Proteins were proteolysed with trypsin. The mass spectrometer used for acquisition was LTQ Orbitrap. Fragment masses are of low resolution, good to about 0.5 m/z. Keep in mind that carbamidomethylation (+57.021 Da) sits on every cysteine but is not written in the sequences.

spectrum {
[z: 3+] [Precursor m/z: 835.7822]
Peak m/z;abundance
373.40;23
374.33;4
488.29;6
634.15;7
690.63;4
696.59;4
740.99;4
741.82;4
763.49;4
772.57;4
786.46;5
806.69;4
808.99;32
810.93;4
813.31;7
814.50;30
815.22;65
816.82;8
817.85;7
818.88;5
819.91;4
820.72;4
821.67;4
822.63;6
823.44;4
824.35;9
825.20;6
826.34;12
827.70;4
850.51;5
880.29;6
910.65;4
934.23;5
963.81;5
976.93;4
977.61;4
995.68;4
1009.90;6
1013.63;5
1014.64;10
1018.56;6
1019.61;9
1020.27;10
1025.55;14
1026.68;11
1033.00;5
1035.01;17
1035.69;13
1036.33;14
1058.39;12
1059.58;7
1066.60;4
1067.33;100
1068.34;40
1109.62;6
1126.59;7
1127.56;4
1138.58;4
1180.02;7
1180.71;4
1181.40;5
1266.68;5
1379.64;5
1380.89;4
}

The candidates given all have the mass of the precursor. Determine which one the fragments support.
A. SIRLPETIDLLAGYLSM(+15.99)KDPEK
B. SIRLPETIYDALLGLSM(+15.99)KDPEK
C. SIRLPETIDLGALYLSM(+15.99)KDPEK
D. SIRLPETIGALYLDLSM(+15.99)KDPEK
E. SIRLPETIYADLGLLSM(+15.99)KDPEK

Answer: C
Matched b and y fragment ions: 17 for A, 12 for B, 19 for C, 11 for D and 11 for E.

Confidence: 99%
Explained peaks: y3 373.40, y3 isotope 374.33, y4 488.29, b13++ 690.63, b6 696.59, y13++ 740.99, y7 850.51, b8 910.65, y18++ 1018.56, b9 1025.55, b9 isotope 1026.68, b19-H2O++ 1058.39, b19++ 1067.33, y9 1126.59, y9 isotope 1127.56, b10 1138.58, b12 1266.68